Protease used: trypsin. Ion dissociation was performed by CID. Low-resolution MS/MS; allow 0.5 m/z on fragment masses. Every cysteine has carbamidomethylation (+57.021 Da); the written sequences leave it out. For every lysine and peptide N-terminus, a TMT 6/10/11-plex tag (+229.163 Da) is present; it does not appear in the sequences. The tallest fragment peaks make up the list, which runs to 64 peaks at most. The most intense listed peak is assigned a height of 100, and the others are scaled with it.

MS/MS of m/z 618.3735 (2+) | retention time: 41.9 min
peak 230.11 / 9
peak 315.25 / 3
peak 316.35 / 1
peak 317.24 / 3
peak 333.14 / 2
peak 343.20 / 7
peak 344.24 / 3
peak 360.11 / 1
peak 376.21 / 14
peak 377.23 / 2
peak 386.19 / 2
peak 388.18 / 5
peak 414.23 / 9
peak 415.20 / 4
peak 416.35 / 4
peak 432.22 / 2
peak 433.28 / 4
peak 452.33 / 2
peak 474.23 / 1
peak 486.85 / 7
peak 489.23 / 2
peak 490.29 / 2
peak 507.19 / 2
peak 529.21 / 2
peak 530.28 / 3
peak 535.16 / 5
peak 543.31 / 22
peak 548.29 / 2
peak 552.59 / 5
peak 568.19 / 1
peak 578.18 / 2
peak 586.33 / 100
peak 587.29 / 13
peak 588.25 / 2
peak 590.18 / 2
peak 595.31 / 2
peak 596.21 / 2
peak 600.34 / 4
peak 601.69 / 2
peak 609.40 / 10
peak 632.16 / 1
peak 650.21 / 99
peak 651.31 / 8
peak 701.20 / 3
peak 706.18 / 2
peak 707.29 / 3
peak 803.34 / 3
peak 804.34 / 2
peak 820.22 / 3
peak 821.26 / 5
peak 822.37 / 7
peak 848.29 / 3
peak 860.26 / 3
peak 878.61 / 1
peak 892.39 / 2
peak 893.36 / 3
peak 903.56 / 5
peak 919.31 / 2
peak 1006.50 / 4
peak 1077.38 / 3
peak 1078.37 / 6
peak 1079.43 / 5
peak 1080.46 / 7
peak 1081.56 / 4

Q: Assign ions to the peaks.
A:
376.21 → y1
489.23 → y2
586.33 → y3
317.24 → b1
388.18 → b2
535.16 → b3
650.21 → b4
860.26 → b6
609.40 → parent-H2O++
377.23 → y1 iso1
587.29 → y3 iso1
651.31 → b4 iso1

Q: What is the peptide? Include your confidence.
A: SAFDPLK
ID confidence: confident

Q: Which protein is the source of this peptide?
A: Protein TFG (TFG, Q92734), residues 166 to 172.

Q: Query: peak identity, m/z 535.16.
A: The peak at m/z 535.16 is assigned to b3, which represents the first 3 residues (SAF), charge 1+.